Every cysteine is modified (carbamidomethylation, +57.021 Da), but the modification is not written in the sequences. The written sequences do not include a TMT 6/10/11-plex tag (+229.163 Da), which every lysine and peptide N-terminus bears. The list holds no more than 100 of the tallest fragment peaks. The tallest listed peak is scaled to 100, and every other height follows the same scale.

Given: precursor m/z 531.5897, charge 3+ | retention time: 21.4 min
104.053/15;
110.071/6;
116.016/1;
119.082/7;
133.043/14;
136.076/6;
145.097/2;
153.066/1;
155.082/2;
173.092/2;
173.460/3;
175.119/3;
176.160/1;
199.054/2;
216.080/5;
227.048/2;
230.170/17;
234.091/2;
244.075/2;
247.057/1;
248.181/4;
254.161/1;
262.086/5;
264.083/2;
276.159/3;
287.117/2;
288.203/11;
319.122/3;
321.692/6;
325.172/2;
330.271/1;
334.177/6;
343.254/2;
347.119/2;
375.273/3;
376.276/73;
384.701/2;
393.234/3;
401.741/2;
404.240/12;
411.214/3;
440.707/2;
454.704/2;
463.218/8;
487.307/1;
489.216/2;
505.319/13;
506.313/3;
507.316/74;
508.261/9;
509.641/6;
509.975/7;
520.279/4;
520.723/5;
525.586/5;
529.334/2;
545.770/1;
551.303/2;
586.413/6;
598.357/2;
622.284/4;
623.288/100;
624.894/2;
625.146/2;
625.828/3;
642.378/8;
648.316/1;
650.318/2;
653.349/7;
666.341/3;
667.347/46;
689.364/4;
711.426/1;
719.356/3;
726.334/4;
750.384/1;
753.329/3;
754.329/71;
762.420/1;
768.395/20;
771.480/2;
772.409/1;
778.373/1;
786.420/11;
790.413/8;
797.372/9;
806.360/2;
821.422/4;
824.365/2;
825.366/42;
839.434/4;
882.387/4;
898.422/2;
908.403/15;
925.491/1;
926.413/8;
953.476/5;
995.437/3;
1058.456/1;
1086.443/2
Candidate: YDDMATCMK (prob. 99%)
Elemental formula: C61[13C]8H111N13[15N]2O21S3
Calculated mass: 1591.7450 Da
Bond coverage: 8 of 8
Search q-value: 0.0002
Protein's organism: Homo sapiens
Stretches of unproven order: none
Annotation: [(376.28, "y1"), (507.32, "y2"), (254.16, "y2++"), (667.35, "y3"), (334.18, "y3++"), (768.40, "y4"), (384.70, "y4++"), (839.43, "y5"), (393.23, "b1"), (508.26, "b2"), (623.29, "b3"), (754.33, "b4"), (825.37, "b5"), (926.41, "b6"), (1086.44, "b7"), (650.32, "y3-NH3"), (750.38, "y4-H2O"), (821.42, "y5-H2O"), (411.21, "y5-H2O++"), (908.40, "b6-H2O"), (726.33, "a4"), (797.37, "a5"), (898.42, "a6"), (1058.46, "a7"), (525.59, "precursor-H2O+++"), (145.10, "internal AT-CO"), (155.08, "internal AT-H2O"), (173.09, "internal AT"), (234.09, "internal TC-CO"), (244.08, "internal TC-H2O"), (262.09, "internal TC"), (104.05, "M immonium"), (133.04, "C(cam) immonium"), (136.08, "Y immonium"), (230.17, "tag ion")]
Likely also present: LWCTYHEK/3 at m/z 532.28, with y2 505.32, b2 529.33, y3 642.38, b3 689.36, b4 790.41, b5 953.48

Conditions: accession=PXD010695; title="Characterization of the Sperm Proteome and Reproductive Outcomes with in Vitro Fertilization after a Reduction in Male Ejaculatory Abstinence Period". Organism(s): Homo sapiens. The study asks why semen from a short ejaculatory abstinence gives better sperm quality and IVF outcomes. Normal men gave a semen sample after 3–7 days of abstinence and a second one after 1–3 hours, and sperm proteomes and protein lysine modifications were compared between the two abstinence periods. Sample details: material: sperm from semen; clinical group: normal. Enzymatic digestion was performed using trypsin. Note that the data were acquired on Orbitrap Fusion with HCD fragmentation.